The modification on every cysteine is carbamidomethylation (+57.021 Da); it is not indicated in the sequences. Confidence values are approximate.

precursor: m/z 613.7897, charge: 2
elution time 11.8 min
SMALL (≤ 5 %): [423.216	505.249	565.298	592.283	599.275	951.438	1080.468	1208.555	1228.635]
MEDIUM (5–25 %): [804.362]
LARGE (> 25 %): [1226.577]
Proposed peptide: RGGSFSPDFEK
ID confidence: 90%
Molecular formula: C54H79N15O18; Mass error: -6.4 ppm; Bonds covered: 5 of 10; Organism: Akkermansia muciniphila; Observed mass: 1225.565 Da
Identified fragments: 423.216 (y3), 505.249 (b5), 592.283 (b6), 804.362 (b8), 951.438 (b9), 1080.468 (b10), 1226.577 (prec)

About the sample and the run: Sampled organism(s): Akkermansia muciniphila ATCC BAA-835. Recorded for this sample: strain: ATCC BAA-835; treatment: monoculture; medium: BHI base medium; material: cell pellet; time: 24 h. Enzyme used for proteolysis: trypsin. The instrument used was timsTOF Pro.